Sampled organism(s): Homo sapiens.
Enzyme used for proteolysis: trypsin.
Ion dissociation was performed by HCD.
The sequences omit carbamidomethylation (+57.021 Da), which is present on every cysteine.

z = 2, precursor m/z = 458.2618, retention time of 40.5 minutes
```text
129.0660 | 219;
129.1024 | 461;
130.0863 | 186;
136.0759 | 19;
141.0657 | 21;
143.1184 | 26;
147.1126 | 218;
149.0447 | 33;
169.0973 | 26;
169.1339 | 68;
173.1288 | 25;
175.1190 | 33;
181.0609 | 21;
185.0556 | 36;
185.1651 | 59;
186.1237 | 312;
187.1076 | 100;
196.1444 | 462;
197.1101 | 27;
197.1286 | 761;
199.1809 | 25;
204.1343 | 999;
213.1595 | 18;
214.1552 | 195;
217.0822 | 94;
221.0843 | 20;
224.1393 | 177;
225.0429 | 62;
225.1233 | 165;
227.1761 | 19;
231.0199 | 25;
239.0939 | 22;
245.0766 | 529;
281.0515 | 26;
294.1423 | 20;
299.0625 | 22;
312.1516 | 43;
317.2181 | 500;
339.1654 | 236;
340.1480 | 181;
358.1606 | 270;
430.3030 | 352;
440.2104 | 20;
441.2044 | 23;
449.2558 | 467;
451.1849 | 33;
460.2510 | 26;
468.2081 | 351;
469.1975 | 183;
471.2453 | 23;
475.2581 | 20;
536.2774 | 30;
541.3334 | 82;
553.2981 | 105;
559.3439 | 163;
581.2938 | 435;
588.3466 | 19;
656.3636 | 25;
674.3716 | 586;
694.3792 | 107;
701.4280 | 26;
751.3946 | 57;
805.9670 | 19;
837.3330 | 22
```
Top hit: QIDELLGK (confidence 99%)
Formula: C40H70N10O14
Monoisotopic mass: 914.5073 Da
Precursor mass error: +1.9 ppm
Intensity explained: 75%
Species: Homo sapiens
Observed mass: 914.509 Da
Order not fixed by the main ion series: Q1-I2
What each peak is: y1-H2O = 129.1024; y1-NH3 = 130.0863; y1 = 147.1126; y2-H2O = 186.1237; y2-NH3 = 187.1076; int LL-CO = 199.1809; y2 = 204.1343; a2 = 214.1552; int DE-CO = 217.0822; b2-H2O = 224.1393; b2-NH3 = 225.1233; int LL = 227.1761; int DE = 245.0766; y3 = 317.2181; b3-H2O = 339.1654; b3-NH3 = 340.1480; int IDE = 358.1606; y4 = 430.3030; p-H2O 2+ = 449.2558; b4-H2O = 468.2081; b4-NH3 = 469.1975; int IDEL = 471.2453; y5-H2O = 541.3334; y5 = 559.3439; b5-H2O = 581.2938; y6-H2O = 656.3636; y6 = 674.3716; b6-H2O = 694.3792; b7-H2O = 751.3946